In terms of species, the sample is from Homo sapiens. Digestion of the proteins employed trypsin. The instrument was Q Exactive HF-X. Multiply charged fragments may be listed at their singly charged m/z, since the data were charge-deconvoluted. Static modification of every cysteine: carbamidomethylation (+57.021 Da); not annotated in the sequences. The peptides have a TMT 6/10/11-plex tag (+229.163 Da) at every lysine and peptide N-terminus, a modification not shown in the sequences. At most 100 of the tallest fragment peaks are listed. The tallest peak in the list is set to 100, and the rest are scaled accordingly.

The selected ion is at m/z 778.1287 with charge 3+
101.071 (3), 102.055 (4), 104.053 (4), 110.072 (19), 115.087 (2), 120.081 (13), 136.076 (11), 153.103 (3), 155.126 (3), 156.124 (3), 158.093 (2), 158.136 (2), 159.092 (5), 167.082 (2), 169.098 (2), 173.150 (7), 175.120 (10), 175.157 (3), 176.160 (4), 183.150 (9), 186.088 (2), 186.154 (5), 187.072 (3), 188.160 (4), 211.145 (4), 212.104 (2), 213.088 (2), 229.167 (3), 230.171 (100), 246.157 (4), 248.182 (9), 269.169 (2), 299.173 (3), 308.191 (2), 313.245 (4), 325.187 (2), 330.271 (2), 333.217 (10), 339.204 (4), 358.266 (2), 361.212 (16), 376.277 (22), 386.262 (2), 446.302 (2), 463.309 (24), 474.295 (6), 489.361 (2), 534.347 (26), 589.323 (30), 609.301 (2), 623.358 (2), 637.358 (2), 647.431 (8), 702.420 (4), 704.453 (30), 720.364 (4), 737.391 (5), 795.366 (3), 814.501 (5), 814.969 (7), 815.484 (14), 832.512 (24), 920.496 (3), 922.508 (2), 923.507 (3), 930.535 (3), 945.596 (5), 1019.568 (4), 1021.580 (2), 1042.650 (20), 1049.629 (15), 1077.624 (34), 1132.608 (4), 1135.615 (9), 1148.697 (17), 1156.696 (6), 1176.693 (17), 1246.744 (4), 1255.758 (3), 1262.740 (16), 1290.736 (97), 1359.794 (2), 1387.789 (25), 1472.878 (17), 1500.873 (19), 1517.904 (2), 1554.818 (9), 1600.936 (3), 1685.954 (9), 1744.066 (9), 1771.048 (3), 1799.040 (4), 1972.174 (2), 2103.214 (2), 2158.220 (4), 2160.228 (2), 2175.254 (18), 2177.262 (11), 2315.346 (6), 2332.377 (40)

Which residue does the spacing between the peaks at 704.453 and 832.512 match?
With a residue mass of 128.059, glutamine (Q) matches the gap of 128.059.

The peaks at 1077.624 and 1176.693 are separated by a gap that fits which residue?
Difference 99.069, in line with valine (V) (residue mass 99.068).

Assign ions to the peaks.
101.071: immonium Q, 104.053: immonium M, 158.093: internal QG-CO, 183.150: internal PI-CO, 186.088: internal QG, 211.145: internal PI, 212.104: internal NP, 230.171: cleaved tag, 299.173: internal IQG, 325.187: internal NPI, 333.217: a1+, 339.204: internal PIQ, 358.266: y1-H2O+, 361.212: b1+, 376.277: y1+, 446.302: a2+, 463.309: y2+, 474.295: b2+, 534.347: y3+, 589.323: b3+, 637.358: b7-NH3++, 647.431: y4+, 702.420: internal MKVN, 704.453: y5+, 720.364: b4+, 814.501: y6-H2O+, 814.969: b10++, 815.484: y6-NH3+, 832.512: y6+, 945.596: y7+, 1042.650: y8+, 1049.629: a5+, 1077.624: b5+, 1148.697: a6+, 1156.696: y9+, 1176.693: b6+, 1255.758: y10+, 1262.740: a7+, 1290.736: b7+, 1359.794: a8+, 1387.789: b8+, 1472.878: a9+, 1500.873: b9+, 1685.954: b11+, 1744.066: y12+, 1771.048: a12+, 1799.040: b12+, 1972.174: y14+, 2332.377: p+

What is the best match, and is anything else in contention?
MLDMKVNPIQGLASK - confident, 99%

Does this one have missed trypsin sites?
1 altogether: after K5.

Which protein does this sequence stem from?
Cytochrome c oxidase subunit 4 isoform 1, mitochondrial (COX4I1, P13073), residues 145 to 159.

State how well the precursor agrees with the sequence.
Calculation gives m/z 778.1282, hence an error of +0.7 ppm.